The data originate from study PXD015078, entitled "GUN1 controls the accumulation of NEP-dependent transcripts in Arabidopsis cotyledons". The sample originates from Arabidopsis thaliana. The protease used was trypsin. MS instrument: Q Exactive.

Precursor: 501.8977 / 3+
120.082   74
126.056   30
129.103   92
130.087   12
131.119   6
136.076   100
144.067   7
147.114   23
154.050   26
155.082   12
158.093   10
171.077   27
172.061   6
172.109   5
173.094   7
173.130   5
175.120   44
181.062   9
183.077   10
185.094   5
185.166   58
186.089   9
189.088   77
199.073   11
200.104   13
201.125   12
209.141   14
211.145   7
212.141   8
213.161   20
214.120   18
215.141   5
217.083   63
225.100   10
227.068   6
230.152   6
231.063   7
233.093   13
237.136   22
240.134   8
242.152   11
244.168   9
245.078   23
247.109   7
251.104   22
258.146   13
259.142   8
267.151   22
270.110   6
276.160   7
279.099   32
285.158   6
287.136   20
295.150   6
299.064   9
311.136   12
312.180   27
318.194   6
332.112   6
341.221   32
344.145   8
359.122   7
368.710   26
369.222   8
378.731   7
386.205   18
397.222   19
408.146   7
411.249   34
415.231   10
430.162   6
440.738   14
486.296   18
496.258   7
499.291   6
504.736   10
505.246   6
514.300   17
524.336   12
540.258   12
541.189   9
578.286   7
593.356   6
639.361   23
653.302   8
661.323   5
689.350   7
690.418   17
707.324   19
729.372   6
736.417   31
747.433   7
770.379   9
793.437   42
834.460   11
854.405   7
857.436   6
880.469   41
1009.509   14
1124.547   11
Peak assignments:
ion	m/z
y(1) +R	175.120
y(2) +H	312.180
y(3) +V	411.249
y(4) +I	524.336
y(5) +S(fo)	639.361
y(6) +P	736.417
y(6)²⁺	368.710
y(7) +G	793.437
y(7)²⁺	397.222
y(8) +S	880.469
y(8)²⁺	440.738
y(9) +E	1009.509
y(10) +D	1124.547
b(2) +SE	217.083
y(1)-NH3	158.093
y(2)-NH3	295.150
y(9)-H2O²⁺	496.258
b(2)-H2O	199.073
a(2)	189.088
internal-GPS(fo)	270.110
internal-DES	332.112
internal-EYD	408.146
imm. Y	136.076
Match: SEYDESGPS(fo)IVHR
Probability correct: 90%
Modified residues: formylation on S9
Molecular formula: C63H94N18O25
Calculated mass: 1502.6638 Da
Taxon: Arabidopsis thaliana
Observed mass: 1502.671 Da